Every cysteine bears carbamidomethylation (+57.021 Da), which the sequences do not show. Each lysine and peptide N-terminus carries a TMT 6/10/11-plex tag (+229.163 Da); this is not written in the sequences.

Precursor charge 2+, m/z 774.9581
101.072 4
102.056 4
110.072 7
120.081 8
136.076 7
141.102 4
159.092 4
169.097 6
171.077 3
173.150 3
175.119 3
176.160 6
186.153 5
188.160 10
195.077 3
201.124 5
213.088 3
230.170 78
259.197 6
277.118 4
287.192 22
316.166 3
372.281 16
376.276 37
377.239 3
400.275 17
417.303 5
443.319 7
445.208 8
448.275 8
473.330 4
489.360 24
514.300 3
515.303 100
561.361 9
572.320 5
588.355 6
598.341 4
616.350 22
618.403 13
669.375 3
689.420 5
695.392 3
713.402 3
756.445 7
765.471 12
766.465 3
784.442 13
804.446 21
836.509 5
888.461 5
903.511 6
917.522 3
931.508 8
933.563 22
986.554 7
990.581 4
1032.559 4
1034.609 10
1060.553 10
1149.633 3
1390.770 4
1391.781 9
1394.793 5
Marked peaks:
ion	m/z
y1 +K	376.276
y2 +L	489.360
y3 +E	618.403
y4 +F	765.471
y5 +A	836.509
y6 +P	933.563
y7 +T	1034.609
y8 +D	1149.633
b1 +G	287.192
b2 +L	400.275
b3 +D	515.303
b4 +T	616.350
b5 +P	713.402
b6 +A	784.442
b7 +F	931.508
b8 +E	1060.553
b4-H2O	598.341
b5-H2O	695.392
a1	259.197
a2	372.281
a4	588.355
a6	756.445
a7	903.511
a8	1032.559
internal-PA-CO	141.102
internal-PA	169.097
internal-FE	277.118
internal-PAF	316.166
internal-PAFE	445.208
imm(E)	102.056
imm(F)	120.081
cleaved tag	230.170
Peptide: GLDTPAFELK
Probability: 0.99
Next best: none
Mods: only the fixed ones; Theoretical neutral mass: 1547.8965 Da; Cleavages seen: 9 of 9; Protein's organism: Mus musculus; Neutral mass: 1547.902 Da

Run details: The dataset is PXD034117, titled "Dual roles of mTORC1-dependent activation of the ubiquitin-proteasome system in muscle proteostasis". The sample was obtained from Mus musculus. Digested with trypsin. Run on Q Exactive HF.